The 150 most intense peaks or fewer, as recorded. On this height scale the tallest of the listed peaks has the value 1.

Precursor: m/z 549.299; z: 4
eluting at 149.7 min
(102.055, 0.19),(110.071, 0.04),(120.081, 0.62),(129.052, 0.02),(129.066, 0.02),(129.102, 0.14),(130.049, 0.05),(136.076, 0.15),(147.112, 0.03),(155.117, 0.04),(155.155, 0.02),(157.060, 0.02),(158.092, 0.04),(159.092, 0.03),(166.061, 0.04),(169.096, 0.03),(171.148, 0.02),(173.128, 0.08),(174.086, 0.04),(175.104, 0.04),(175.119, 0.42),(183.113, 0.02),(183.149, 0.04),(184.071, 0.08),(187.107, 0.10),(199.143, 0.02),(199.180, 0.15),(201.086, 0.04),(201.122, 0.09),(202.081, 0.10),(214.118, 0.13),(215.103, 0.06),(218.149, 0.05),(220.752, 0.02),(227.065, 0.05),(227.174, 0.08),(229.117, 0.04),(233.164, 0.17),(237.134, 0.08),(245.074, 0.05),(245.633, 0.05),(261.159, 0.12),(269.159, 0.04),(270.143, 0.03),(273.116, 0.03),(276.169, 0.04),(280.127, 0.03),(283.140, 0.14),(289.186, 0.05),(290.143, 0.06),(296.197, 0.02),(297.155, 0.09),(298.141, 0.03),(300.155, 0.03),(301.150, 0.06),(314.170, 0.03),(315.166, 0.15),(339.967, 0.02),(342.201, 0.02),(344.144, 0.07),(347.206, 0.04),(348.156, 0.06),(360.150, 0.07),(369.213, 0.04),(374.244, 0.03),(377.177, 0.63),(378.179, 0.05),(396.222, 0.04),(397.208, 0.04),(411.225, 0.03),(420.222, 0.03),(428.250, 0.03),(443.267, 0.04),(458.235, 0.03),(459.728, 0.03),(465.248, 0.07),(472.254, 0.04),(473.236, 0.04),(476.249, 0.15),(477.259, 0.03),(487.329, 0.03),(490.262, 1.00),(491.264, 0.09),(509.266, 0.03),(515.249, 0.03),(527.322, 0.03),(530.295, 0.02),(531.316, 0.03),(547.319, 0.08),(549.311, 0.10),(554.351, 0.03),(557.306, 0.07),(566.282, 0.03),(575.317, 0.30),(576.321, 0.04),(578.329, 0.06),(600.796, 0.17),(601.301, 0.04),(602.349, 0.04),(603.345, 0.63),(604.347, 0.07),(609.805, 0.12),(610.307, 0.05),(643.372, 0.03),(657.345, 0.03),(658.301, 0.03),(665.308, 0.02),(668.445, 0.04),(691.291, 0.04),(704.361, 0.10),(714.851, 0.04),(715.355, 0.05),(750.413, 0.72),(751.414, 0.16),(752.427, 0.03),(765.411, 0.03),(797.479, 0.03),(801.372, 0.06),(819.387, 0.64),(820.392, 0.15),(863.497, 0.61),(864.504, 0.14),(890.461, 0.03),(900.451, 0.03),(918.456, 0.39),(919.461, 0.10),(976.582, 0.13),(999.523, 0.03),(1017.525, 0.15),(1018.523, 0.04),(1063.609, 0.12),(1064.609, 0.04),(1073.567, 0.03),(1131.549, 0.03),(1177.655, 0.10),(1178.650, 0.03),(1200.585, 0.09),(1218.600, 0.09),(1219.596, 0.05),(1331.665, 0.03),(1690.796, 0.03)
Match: KFAEVEDVVNSILFLLSDR
Certainty: 99%
Lower-ranked matches: none close
Calculated monoisotopic mass: 2193.1681 Da
Bonds covered: 17 of 18
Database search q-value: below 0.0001
Protein match: Carbonyl reductase [NADPH] 2 (Cbr2, P08074)
Protein positions: 208-226
Taxon: Mus musculus
Observed mass: 2193.167 Da
Residues whose order the peaks leave open: K1-F2
Fragment ions:
mz,ion
175.119,y1
290.143,y2
377.177,y3
490.262,y4
245.633,y4^2
603.345,y5
750.413,y6
863.497,y7
976.582,y8
1063.609,y9
1177.655,y10
276.169,b2
347.206,b3
476.249,b4
575.317,b5
704.361,b6
819.387,b7
918.456,b8
459.728,b8^2
1017.525,b9
509.266,b9^2
566.282,b10^2
1218.600,b11
609.805,b11^2
158.092,y1-17
273.116,y2-17
360.150,y3-17
472.254,y4-18
473.236,y4-17
458.235,b4-18
557.306,b5-18
801.372,b7-18
900.451,b8-18
1200.585,b11-18
600.796,b11-18^2
657.345,b12-18^2
547.319,a5
890.461,a8
171.148,internal VV-28
173.128,internal SI-28
174.086,internal NS-28
183.113,internal SI-18
184.071,internal NS-18
187.107,internal DV-28
199.143,internal VV
199.180,internal IL-28
201.086,internal AE
201.122,internal SI
202.081,internal NS
214.118,internal VN
215.103,internal DV
227.065,internal ED-18
227.174,internal IL
229.117,internal EV
233.164,internal LF-28
245.074,internal ED
261.159,internal LF
283.140,internal VNS-18
297.155,internal NSI-18
300.155,internal AEV
301.150,internal VNS
314.170,internal DVV
315.166,internal NSI
344.144,internal VED
348.156,internal FAE
374.244,internal ILF
428.250,internal NSIL
487.329,internal ILFL
102.055,immonium E
120.081,immonium F
378.179,y3 13C
491.264,y4 13C
576.321,b5 13C
601.301,b11-18^2 13C
604.347,y5 13C
610.307,b11^2 13C
751.414,y6 13C
820.392,b7 13C
864.504,y7 13C
919.461,b8 13C
1018.523,b9 13C
1064.609,y9 13C
1178.650,y10 13C
1219.596,b11 13C

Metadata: Species: Mus musculus. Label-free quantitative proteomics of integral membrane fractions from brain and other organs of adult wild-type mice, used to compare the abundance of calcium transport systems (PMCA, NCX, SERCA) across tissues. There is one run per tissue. The sample: genotype: wild type; material: lung; extract: integral membrane fraction (carbonate-extracted); time: adult. The protein sample was treated with trypsin for digestion.